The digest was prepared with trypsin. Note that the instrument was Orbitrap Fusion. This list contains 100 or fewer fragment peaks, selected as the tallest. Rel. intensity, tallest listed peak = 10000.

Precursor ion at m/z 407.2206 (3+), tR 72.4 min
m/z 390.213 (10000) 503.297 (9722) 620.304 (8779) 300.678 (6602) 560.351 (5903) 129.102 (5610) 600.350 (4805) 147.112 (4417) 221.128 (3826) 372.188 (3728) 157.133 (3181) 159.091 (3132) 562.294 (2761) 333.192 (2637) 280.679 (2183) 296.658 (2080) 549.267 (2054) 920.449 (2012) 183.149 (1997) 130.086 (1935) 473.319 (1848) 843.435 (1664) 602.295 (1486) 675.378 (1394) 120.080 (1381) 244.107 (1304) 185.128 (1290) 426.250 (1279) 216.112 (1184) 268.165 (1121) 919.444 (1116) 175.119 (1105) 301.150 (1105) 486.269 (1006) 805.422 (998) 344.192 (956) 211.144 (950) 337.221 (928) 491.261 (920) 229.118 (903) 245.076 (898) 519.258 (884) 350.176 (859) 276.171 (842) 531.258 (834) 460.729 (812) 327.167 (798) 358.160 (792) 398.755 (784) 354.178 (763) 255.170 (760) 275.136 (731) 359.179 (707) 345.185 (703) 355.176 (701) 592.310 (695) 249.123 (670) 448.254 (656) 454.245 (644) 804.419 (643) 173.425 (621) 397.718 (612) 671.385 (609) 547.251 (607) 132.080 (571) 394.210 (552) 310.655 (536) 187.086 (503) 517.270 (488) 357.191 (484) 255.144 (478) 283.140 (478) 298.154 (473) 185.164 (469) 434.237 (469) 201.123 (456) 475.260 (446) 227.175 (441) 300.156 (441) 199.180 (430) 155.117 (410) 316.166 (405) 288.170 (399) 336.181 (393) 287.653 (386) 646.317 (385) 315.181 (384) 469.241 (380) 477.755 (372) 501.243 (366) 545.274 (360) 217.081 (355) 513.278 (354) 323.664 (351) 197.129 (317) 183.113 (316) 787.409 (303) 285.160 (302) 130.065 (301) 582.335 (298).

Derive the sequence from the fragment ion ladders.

For precursor m/z 407.2206 and charge 3+: neutral mass 1218.640 Da.

y ladder as read from the C-terminus, with water plus a proton (19.018) as the base:
y1 147.112: +128.094 = K
y2 333.192: +186.080 = W
y3 390.213: +57.021 = G
y4 503.297: +113.084 = L/I
y5 600.350: +97.053 = P
y6 671.385: +71.035 = A
y8 843.435: +172.050 = a gap that could be D + G
Difference between MH+ and the last y ion: 376.21 = an unread stretch

Stepping through the b ions from the N-terminus, beginning from a proton (1.007):
b2 249.123: +248.116 = a gap that could be F + T
b4 434.237: +185.114 = a gap that could be G + K
b5 549.267: +115.030 = D
b6 620.304: +71.037 = A

From b 249.123, y 843.435 and the neutral mass: 128.10 = K
From b 434.237, y 843.435 and the neutral mass: 57.02 = G

The steps fix <248.116>KGDAPLGWK, where a mass stands for residues that they leave open. Any L could be I.

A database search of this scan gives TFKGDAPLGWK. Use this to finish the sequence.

TF accounts for the 248.116 gap (calc. 248.116).
Its calculated mass is 1218.640 Da, and the precursor gives 1218.640.

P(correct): 99%
Matched peaks:
imm F	120.08
y1-H2O	129.10
y1-NH3	130.09
y1	147.11
imm W	159.09
int(PL-CO)	183.15
int(PL)	211.14
int(GW-CO)	216.11
a2	221.13
int(GW)	244.11
b2	249.12
int(PLG)	268.17
b5(2+)	275.14
int(FK)	276.17
y5(2+)	300.68
int(KGD)	301.15
b6(2+)	310.66
y2-H2O	315.18
y2-NH3	316.17
y2	333.19
b7-H2O(2+)	350.18
int(LGW)	357.19
b7(2+)	359.18
int(KGDA)	372.19
y3	390.21
b4	434.24
int(PLGW)	454.25
y9-NH3(2+)	477.76
y9(2+)	486.27
y4	503.30
b5-H2O	531.26
b5	549.27
a6	592.31
y5	600.35
b6-H2O	602.30
b6	620.30
y6	671.39
y8	843.44